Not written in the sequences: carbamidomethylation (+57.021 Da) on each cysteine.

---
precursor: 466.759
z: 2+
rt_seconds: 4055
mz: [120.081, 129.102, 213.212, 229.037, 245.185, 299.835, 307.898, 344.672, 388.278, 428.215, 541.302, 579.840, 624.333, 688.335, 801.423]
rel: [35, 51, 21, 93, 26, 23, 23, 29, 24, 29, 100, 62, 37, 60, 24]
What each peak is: 245.185 -> y2; 428.215 -> b4; 541.302 -> b5; 688.335 -> b6; 344.672 -> b6 2+; 801.423 -> b7; 624.333 -> b6-CH4SO
Sequence: SKPDIM[+15.9949]II
How sure: tentative, 50%
Close rivals: KSDPIM[+15.9949]LL - doubtful, 35%; anything else - doubtful, 15%
The evidence is split between these peptides.
Neutral mass: 931.503 Da

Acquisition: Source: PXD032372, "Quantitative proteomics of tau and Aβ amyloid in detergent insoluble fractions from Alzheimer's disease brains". The sample was taken from Homo sapiens. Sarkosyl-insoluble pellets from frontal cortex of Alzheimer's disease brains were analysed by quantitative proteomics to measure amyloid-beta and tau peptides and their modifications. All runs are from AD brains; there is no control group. Conditions of this sample: material: frontal cortex; clinical group: Alzheimer's disease. The proteins underwent Lys-N digestion. Spectra from Orbitrap Eclipse, fragmentation method HCD.